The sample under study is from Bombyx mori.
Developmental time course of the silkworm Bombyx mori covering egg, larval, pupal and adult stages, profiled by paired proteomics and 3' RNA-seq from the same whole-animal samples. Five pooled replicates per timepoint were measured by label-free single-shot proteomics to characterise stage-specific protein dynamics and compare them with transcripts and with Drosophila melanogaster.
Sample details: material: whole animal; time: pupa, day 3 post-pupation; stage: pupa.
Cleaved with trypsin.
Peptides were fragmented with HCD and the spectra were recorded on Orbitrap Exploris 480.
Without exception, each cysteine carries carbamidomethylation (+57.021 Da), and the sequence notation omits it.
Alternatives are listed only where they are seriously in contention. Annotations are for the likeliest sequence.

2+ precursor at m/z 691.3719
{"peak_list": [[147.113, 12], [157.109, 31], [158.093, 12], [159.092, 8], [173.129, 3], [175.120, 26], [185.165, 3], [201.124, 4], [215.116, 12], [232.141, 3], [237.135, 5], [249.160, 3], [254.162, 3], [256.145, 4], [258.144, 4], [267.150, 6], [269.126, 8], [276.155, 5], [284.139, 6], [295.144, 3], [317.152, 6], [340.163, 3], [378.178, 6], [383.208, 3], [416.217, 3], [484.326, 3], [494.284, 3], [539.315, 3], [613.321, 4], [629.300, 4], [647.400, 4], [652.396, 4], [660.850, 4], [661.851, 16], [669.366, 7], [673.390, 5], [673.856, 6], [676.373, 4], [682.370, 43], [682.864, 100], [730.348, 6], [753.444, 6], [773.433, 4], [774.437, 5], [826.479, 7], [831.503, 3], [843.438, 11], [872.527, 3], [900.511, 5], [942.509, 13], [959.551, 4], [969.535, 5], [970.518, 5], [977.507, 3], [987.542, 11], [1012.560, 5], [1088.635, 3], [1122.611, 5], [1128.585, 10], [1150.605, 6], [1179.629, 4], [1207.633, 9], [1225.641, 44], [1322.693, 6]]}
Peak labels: 157.11 -> y1-H2O; 158.09 -> y1-NH3; 159.09 -> immonium W; 175.12 -> y1; 215.12 -> y2-NH3; 232.14 -> y2; 237.14 -> b2-NH3; 254.16 -> b2; 256.15 -> int(PW-CO); 284.14 -> int(PW); 378.18 -> y3-NH3; 383.21 -> int(PWV); 539.32 -> b4; 613.32 -> y10++; 629.30 -> y5; 652.40 -> b5; 682.37 -> precursor-H2O++; 682.86 -> precursor-NH3++; 730.35 -> y6; 753.44 -> b6; 843.44 -> y7; 900.51 -> b7; 942.51 -> y8; 959.55 -> a8; 969.54 -> b8-H2O; 970.52 -> b8-NH3; 987.54 -> b8; 1122.61 -> a9; 1128.59 -> y9; 1150.61 -> b9; 1179.63 -> a10; 1207.63 -> b10; 1225.64 -> y10
Best candidate: RPWVLTFSYGR - 99%
Theoretical neutral mass: 1380.7303 Da | Error: -0.7 ppm | Matched intensity: 73% | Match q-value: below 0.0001